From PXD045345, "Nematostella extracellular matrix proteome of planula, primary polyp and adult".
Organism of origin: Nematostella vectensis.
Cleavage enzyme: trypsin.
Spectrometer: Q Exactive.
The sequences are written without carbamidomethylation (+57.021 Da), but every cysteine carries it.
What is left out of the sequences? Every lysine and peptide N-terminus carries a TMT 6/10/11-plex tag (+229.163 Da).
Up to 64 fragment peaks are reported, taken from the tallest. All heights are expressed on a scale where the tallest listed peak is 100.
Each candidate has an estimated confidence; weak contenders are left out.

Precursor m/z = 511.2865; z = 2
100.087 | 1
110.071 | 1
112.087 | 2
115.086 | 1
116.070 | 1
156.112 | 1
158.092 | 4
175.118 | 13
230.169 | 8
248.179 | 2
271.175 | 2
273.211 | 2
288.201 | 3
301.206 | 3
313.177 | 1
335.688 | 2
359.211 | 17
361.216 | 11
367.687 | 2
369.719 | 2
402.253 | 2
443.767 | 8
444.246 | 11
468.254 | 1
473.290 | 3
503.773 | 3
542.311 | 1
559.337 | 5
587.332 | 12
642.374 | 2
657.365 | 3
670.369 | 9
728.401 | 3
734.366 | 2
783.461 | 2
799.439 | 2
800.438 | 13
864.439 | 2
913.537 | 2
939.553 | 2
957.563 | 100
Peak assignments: [(112.087, "imm(R-NH3)"), (158.092, "y1-NH3"), (175.118, "y1"), (230.169, "cleaved tag"), (271.175, "y2-NH3"), (273.211, "a1"), (288.201, "y2"), (301.206, "b1"), (402.253, "b2"), (473.290, "b3"), (559.337, "a4"), (587.332, "b4"), (657.365, "y6-CH4SO"), (670.369, "b5-CH4SO"), (734.366, "b5")]
Candidate sequences:
* ATANM[+15.9949]LR (99%)
Modifications: oxidation on M5; Molecular formula: C39[13C]4H77N12[15N]O13S; Backbone bonds with an ion: 6 of 6; Species: Nematostella vectensis; Observed mass: 1020.558 Da; Residues whose order the peaks leave open: none